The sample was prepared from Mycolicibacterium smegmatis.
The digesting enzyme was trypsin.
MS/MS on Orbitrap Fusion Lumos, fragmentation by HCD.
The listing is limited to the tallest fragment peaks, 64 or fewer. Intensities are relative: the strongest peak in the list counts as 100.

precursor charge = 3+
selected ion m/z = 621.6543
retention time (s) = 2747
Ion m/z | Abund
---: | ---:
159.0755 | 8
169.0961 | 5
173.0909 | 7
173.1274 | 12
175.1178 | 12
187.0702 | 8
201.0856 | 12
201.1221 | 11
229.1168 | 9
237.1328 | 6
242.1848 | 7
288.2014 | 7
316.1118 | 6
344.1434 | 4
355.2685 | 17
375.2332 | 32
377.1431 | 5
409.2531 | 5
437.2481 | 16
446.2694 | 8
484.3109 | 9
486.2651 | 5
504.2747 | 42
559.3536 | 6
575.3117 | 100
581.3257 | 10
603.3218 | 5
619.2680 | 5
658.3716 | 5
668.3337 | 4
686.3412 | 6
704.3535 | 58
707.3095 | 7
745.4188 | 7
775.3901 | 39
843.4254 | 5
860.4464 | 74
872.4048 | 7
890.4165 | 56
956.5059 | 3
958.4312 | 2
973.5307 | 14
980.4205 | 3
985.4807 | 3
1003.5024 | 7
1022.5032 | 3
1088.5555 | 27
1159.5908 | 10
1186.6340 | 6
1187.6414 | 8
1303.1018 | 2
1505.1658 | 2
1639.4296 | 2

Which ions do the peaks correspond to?
mz,ion
175.1178,y1+
288.2014,y2+
375.2332,y3+
504.2747,y4+
575.3117,y5+
704.3535,y6+
775.3901,y7+
890.4165,y8+
1003.5024,y9+
242.1848,b2+
355.2685,b3+
484.3109,b4+
745.4188,b6+
860.4464,b7+
973.5307,b8+
1088.5555,b9+
1159.5908,b10+
486.2651,y4-H2O+
686.3412,y6-H2O+
872.4048,y8-H2O+
985.4807,y9-H2O+
581.3257,b5-NH3+
843.4254,b7-NH3+
956.5059,b8-NH3+
159.0755,int DA-CO
173.0909,int AE-CO
173.1274,int SL-CO
187.0702,int DA
201.0856,int AE
201.1221,int SL
229.1168,int DI
316.1118,int DAE
344.1434,int DID
377.1431,int NFD

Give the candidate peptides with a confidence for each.
KLIENFDIDAEAESLR (99%)

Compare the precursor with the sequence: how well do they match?
Calculated m/z 621.6547 implies an error of -0.6 ppm.